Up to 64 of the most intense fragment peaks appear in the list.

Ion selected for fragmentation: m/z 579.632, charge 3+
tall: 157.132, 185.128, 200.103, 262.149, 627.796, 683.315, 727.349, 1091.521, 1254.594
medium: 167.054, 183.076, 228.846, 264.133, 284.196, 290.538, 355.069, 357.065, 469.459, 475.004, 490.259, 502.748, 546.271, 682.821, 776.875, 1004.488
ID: IAVAQYSDD[+57.0215]VKVESR [35%]; IAVAQYSD[+57.0215]DVKVESR [30%]; IAVAQYSDDVK[+57.0215]VESR [10%]; something else [25%]
Precursor neutral mass: 1735.874 Da
Ions assigned (top candidate): 262.149 is y2, 490.259 is y4, 1004.488 is y8, 502.748 is y8^2, 1091.521 is y9, 546.271 is y9^2, 1254.594 is y10, 627.796 is y10^2, 727.349 is y12^2, 776.875 is y13^2, 185.128 is b2, 284.196 is b3, 682.821 is y11-H2O^2, 683.315 is y11-NH3^2, 157.132 is a2, 200.103 is int AQ

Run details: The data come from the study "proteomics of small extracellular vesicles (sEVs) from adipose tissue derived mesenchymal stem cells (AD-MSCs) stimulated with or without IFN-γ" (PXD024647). Source organism: Homo sapiens. Sample details: strain: adipose tissue-derived mesenchymal stem cells (passage 4); material: small extracellular vesicles from culture supernatant; treatment: none (control); medium: serum-free advanced DMEM with GlutaMAX; time: 48 h conditioning; extract: ultracentrifugation-enriched small extracellular vesicles, tryptic digest. Proteolysis was carried out with trypsin. Spectrometer: Q Exactive HF.